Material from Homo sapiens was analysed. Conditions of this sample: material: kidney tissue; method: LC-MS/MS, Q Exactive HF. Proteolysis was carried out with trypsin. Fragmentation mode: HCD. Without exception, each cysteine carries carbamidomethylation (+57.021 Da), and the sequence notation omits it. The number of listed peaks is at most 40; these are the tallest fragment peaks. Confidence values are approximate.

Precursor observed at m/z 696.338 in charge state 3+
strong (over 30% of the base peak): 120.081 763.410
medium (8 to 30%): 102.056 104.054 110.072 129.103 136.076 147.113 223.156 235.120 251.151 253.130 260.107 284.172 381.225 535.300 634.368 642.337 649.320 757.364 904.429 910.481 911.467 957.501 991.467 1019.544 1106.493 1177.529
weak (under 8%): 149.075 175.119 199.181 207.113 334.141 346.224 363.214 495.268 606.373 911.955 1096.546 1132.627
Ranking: {"HLLNGVEFADSFN[Deamidated]FNPHK": "almost certain"}
Chemical formula: C96H135N25O28
Calculated mass: 2085.9908 Da
From protein: Aromatic-L-amino-acid decarboxylase (DDC, P20711)
Position in protein: 286-303
Residues the ladder does not order: H1-L2, L3-G5
Ion assignments:
- E immonium, 102.056
- H immonium, 110.072
- F immonium, 120.081
- y1-H2O+, 129.103
- y1+, 147.113
- a2+, 223.156
- internal PH, 235.120
- b2+, 251.151
- y2+, 284.172
- internal FAD, 334.141
- b3-H2O+, 346.224
- y3-H2O+, 363.214
- y3+, 381.225
- y4+, 495.268
- b5+, 535.300
- a6+, 606.373
- b6+, 634.368
- y5+, 642.337
- y6+, 757.364
- b7+, 763.410
- y7+, 904.429
- b8+, 910.481
- y8+, 991.467
- b10+, 1096.546
- y9+, 1106.493
- y10+, 1177.529